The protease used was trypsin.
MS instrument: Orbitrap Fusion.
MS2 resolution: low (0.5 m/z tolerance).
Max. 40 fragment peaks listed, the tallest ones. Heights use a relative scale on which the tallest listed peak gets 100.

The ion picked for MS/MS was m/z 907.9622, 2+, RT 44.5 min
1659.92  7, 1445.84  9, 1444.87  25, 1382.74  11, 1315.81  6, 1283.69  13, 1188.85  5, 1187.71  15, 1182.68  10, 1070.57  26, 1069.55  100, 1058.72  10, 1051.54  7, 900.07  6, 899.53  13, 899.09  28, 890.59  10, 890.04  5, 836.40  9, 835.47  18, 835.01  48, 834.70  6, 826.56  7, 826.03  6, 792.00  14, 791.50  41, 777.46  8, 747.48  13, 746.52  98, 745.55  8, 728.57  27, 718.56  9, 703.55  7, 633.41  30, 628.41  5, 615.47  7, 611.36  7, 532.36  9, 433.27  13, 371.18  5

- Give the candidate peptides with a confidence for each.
  1. [+304.2071]-QVTIPSQEQEHSQ (0.99)

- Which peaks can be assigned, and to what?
  y9 1069.55; b4 746.52; b12^2 835.01; b11^2 791.50; b3 633.41; precursor-H2O^2 899.09; b4-H2O 728.57; y9 iso1 1070.57; b10 1444.87; b8 1187.71; b4 iso1 747.48; b1 433.27; y11 1283.69; y12 1382.74; y10 1182.68; b7 1058.72; a4 718.56; b2 532.36; b10 iso1 1445.84; y5-NH3 611.36; b5-NH3 826.56; y9-H2O 1051.54; b3-H2O 615.47; b9 1315.81; b12-H2O^2 826.03; y3 371.18; y5 628.41; b8 iso1 1188.85

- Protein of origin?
  Semenogelin II (A0A5F8AN13), residues 383 to 395; it is shared, with other genes numbering 1.

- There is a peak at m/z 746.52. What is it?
  m/z 746.52 = b4; the first 4 residues (QVTI), charge 1+.

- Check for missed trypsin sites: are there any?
  Zero missed sites.

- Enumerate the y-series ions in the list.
  y3, y5, y9, y10, y11 and y12.